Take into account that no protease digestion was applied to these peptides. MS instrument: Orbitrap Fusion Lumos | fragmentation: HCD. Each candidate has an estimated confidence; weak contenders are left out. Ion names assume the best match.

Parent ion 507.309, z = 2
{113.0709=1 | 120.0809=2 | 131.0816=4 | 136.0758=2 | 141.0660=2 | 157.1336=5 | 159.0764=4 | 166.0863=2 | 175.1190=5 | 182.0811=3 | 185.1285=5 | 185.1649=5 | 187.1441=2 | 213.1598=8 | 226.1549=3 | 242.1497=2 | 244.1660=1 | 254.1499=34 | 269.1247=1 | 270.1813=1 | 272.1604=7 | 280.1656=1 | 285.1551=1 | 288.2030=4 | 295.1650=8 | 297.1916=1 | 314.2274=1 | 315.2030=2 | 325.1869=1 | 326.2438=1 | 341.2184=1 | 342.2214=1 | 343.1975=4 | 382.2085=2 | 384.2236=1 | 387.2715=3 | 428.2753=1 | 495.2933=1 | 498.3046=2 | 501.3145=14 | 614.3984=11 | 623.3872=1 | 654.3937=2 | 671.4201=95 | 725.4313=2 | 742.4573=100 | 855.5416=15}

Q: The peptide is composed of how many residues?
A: A total of 10 residues.

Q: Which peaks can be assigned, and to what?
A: 175.1190: y1; 288.2030: y2; 387.2715: y3; 501.3145: y4; 614.3984: y5; 671.4201: y6; 742.4573: y7; 855.5416: y8; 428.2753: y8^2; 159.0764: b2; 272.1604: b3; 343.1975: b4; 654.3937: y6-17; 725.4313: y7-17; 141.0660: b2-18; 254.1499: b3-18; 325.1869: b4-18; 382.2085: b5-18; 495.2933: b6-18; 131.0816: a2; 244.1660: a3; 315.2030: a4; 498.3046: prec-18^2; 157.1336: IA-28 internal; 185.1285: IA internal; 185.1649: VL-28 internal; 213.1598: VL internal; 242.1497: IAG internal; 285.1551: GLN internal; 384.2236: GLNV internal

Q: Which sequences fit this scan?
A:
1) GTIAGLNVLR: 99%

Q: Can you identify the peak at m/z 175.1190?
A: At m/z 175.1190 the ion is y1, which denotes the last residue (R), charge 1+.

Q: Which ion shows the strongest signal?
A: At m/z 742.4573 the ion is y7, which denotes the last 7 residues (AGLNVLR), charge 1+.